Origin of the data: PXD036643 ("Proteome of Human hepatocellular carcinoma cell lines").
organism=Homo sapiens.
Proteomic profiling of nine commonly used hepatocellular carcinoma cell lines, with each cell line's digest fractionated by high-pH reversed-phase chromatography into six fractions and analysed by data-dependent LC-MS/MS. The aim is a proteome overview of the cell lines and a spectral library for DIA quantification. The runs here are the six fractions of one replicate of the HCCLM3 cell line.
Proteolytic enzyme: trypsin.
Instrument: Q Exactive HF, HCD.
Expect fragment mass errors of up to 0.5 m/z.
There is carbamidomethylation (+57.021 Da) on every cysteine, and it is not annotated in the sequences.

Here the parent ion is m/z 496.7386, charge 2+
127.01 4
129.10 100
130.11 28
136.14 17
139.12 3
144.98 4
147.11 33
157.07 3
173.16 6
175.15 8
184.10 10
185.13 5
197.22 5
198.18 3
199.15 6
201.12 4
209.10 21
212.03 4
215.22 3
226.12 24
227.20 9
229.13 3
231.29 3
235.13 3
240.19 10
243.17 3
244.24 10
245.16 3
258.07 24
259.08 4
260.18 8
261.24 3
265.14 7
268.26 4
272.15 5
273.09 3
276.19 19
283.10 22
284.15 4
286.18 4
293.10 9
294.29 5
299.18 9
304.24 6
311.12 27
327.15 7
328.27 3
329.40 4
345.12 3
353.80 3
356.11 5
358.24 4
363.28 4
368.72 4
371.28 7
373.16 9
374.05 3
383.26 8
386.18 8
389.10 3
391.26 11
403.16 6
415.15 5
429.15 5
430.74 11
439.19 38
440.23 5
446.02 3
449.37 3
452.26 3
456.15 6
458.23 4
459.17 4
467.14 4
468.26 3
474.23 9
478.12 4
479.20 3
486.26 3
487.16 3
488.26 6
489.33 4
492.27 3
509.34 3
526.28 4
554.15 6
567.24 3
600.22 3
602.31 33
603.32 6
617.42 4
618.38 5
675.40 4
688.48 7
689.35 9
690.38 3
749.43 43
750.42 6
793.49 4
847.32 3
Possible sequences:
1. QEQALM[Oxidation]EK, 70%
2. SRKDDSER, 5%
Peak labels (top candidate):
m/z 129.10: y1-H2O+
m/z 439.19: b4-H2O+
m/z 147.11: y1+
m/z 258.07: b2+
m/z 276.19: y2+
m/z 240.19: b2-H2O+
m/z 689.35: a6+
m/z 386.18: b3+
m/z 358.24: a3+